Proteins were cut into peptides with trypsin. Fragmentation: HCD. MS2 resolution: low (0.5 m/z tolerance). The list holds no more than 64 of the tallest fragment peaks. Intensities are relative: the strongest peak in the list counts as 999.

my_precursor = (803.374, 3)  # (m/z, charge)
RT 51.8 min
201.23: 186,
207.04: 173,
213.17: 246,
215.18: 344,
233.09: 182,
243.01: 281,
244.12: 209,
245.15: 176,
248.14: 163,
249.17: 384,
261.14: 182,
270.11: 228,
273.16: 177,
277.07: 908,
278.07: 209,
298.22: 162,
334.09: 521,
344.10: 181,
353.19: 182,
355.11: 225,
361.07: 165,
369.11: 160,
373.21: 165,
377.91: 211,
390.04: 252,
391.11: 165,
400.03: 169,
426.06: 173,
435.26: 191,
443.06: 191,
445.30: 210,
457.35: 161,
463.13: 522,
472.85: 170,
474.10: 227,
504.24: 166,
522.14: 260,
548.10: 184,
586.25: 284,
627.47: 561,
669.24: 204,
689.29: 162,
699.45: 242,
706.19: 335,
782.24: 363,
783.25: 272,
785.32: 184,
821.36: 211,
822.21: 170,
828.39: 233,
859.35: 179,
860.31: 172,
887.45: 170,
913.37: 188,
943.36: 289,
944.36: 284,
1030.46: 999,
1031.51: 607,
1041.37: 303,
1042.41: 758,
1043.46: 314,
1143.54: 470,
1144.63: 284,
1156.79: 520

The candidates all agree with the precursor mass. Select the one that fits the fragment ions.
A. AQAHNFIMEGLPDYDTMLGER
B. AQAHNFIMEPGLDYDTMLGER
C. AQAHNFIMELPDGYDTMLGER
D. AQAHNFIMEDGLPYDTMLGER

C - AQAHNFIMELPDGYDTMLGER.

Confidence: 0.99
Fragment ions: 243.01 (a3), 344.10 (y3-NH3), 361.07 (y3), 457.35 (b8++), 474.10 (y4), 504.24 (b5-H2O), 522.14 (b5), 627.47 (y11++), 669.24 (b6), 689.29 (y6-NH3), 706.19 (y6), 782.24 (b7), 785.32 (b14-H2O++), 821.36 (y7), 913.37 (b8), 1041.37 (y9), 1042.41 (b9), 1043.46 (b9 M+1)